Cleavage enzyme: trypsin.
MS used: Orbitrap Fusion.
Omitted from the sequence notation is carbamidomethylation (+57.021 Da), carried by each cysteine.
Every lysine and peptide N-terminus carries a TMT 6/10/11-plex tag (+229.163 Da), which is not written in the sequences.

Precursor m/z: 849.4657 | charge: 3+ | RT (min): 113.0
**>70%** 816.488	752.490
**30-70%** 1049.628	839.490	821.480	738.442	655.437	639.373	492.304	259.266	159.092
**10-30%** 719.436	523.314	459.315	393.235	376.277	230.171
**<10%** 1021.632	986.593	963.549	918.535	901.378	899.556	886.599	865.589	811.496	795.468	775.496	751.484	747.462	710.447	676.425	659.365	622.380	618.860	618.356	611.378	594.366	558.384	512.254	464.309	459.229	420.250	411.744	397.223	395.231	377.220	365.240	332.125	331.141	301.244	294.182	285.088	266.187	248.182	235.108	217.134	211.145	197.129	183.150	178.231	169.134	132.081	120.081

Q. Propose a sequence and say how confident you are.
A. YVFVTPLWNFSFPPVM[+15.9949]K, confident

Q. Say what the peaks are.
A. 376.277 [y1 +K], 523.314 [y2 +M[+15.9949]], 622.380 [y3 +V], 719.436 [y4 +P], 816.488 [y5 +P], 963.549 [y6 +F], 393.235 [b1 +Y], 492.304 [b2 +V], 639.373 [b3 +F], 738.442 [b4 +V], 839.490 [b5 +T], 1049.628 [b7 +PL], 459.315 [y2-CH4SO], 558.384 [y3-CH4SO], 655.437 [y4-CH4SO], 752.490 [y5-CH4SO], 899.556 [y6-CH4SO], 986.593 [y7-CH4SO], 821.480 [b5-H2O], 918.535 [b6-H2O], 365.240 [a1], 464.309 [a2], 611.378 [a3], 710.447 [a4], 811.496 [a5], 1021.632 [a7], 169.134 [internal PV-CO], 183.150 [internal PL-CO], 197.129 [internal PV], 211.145 [internal PL], 235.108 [internal FS], 294.182 [internal PPV], 397.223 [internal PLW], 120.081 [Imm-F], 159.092 [Imm-W], 230.171 [intact tag]